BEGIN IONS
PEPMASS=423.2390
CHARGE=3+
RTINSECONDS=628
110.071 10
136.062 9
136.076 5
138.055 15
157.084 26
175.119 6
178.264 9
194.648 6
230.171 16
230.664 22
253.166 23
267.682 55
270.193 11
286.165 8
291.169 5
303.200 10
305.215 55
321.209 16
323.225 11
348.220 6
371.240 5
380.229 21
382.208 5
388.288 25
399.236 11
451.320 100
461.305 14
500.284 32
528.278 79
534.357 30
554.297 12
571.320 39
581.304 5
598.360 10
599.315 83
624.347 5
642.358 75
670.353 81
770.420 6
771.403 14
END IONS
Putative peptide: LREEAAM[Oxidation]K[TMTpro]
ID confidence: very strong, 99%
Formula: C47[13C]7H95N13[15N]2O17S | Monoisotopic mass: 1266.6927 Da | Precursor mass error: +2.0 ppm | Matched intensity: 67% | Taxon: Mus musculus
Fragment annotation: {"253.166": "b2-NH3", "270.193": "b2", "291.169": "y2-NH3++", "305.215": "intact tag", "371.240": "a3", "382.208": "b3-NH3", "399.236": "b3", "451.320": "y1", "500.284": "a4", "528.278": "b4", "534.357": "y2-CH4SO", "571.320": "a5", "581.304": "b5-H2O", "598.360": "y2", "599.315": "b5", "642.358": "a6", "670.353": "b6"}

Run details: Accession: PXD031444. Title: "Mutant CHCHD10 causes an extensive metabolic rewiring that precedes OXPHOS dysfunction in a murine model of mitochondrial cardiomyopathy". The sample under study is from Mus musculus. Conditions of this sample: material: heart. Enzymatic digestion was performed using trypsin. Recorded with HCD fragmentation (instrument: Orbitrap Fusion Lumos).